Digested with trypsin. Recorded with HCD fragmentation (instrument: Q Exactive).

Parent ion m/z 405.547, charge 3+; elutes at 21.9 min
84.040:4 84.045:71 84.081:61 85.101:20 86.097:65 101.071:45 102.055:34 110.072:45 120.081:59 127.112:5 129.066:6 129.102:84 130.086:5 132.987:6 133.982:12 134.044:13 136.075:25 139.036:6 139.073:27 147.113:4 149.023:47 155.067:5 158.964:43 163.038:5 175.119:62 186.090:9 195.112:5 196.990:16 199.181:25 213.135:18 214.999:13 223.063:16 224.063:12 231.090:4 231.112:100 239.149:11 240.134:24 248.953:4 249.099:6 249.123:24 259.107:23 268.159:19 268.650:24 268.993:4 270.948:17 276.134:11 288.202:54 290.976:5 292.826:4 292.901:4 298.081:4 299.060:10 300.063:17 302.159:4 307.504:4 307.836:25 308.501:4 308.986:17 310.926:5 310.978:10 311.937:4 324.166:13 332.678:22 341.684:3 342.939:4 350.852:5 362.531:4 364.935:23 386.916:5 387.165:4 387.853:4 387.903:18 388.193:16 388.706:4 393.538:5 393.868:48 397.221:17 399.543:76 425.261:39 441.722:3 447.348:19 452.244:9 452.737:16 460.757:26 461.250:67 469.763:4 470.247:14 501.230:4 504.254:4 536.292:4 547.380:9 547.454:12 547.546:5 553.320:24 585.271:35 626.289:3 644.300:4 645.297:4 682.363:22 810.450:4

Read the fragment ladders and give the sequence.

The precursor has m/z 405.547 and charge 3+, which gives a neutral mass of 1213.619 Da.

y series from the C-terminal end, starting value H2O + H+ (19.018):
y1 175.119: +156.101 = R
y2 288.202: +113.083 = L/I
y3 425.261: +137.059 = H
y4 553.320: +128.059 = Q
y5 682.363: +129.043 = E
y6 810.450: +128.087 = K
What is left from the last y ion to MH+: 404.18 = a gap (residues unknown)

Sequence with mass gaps: (404.18 Da)KEQHLR. L = Leu or Ile.

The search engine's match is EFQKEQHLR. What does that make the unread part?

EFQ accounts for the 404.18 gap (calc. 404.170).
The whole peptide comes to 1213.620 Da, against 1213.619 measured.

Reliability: 99%
Marked peaks:
175.119 y1
288.202 y2
425.261 y3
213.135 y3²⁺
553.320 y4
682.363 y5
341.684 y5²⁺
810.450 y6
469.763 y7²⁺
362.531 y8³⁺
536.292 y4-NH3
268.650 y4-NH3²⁺
332.678 y5-H2O²⁺
397.221 y6-NH3²⁺
460.757 y7-H2O²⁺
461.250 y7-NH3²⁺
259.107 b2-H2O
387.165 b3-H2O
644.300 b5-H2O
102.055 a1
249.123 a2
399.543 precursor-H2O³⁺
84.045 E-H2O immonium
84.081 K-NH3 immonium
86.097 L/I immonium
101.071 Q immonium
110.072 H immonium
120.081 F immonium